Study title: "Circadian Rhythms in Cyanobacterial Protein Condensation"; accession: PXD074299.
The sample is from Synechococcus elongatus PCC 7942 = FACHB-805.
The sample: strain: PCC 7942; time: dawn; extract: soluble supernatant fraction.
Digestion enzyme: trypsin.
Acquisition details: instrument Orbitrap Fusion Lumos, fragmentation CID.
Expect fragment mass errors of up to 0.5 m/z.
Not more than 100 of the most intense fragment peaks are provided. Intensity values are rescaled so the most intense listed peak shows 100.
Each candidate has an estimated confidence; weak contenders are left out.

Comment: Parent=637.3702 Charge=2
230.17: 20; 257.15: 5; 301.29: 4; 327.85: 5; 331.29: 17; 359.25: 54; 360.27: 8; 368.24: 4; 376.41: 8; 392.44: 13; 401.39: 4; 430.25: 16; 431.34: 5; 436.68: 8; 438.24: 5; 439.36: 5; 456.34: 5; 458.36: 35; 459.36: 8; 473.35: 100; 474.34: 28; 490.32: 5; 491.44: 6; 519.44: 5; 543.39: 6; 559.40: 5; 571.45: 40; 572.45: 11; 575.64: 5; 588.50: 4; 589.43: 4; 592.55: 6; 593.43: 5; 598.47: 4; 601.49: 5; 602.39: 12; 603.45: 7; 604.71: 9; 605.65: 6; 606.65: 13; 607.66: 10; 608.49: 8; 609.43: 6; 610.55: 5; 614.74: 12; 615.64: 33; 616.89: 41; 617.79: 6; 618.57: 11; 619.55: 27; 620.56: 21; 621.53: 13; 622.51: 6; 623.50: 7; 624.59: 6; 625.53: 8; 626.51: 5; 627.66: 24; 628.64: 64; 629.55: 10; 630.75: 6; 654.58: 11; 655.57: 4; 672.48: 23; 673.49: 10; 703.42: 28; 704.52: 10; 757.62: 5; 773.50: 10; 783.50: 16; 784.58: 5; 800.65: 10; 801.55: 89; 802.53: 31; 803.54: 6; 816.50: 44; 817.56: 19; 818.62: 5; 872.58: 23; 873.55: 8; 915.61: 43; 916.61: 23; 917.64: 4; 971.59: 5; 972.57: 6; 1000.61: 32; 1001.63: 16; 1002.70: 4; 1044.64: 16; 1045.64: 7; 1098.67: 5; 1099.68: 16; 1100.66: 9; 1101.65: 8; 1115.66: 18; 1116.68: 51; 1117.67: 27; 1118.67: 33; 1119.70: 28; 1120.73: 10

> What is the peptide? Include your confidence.
#1 [+229.1629]-EVLTEAQVR (very high)

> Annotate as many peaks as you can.
mz,ion
473.35,y4+
602.39,y5+
703.42,y6+
816.50,y7+
915.61,y8+
359.25,b1+
458.36,b2+
571.45,b3+
672.48,b4+
801.55,b5+
872.58,b6+
1000.61,b7+
1099.68,b8+
456.34,y4-NH3+
783.50,b5-H2O+
331.29,a1+
543.39,a3+
773.50,a5+
972.57,a7+
628.64,parent-H2O++
360.27,b1+ M+1
459.36,b2+ M+1
474.34,y4+ M+1
572.45,b3+ M+1
673.49,b4+ M+1
704.52,y6+ M+1
784.58,b5-H2O+ M+1
802.53,b5+ M+1
817.56,y7+ M+1
873.55,b6+ M+1
916.61,y8+ M+1
1001.63,b7+ M+1
1100.66,b8+ M+1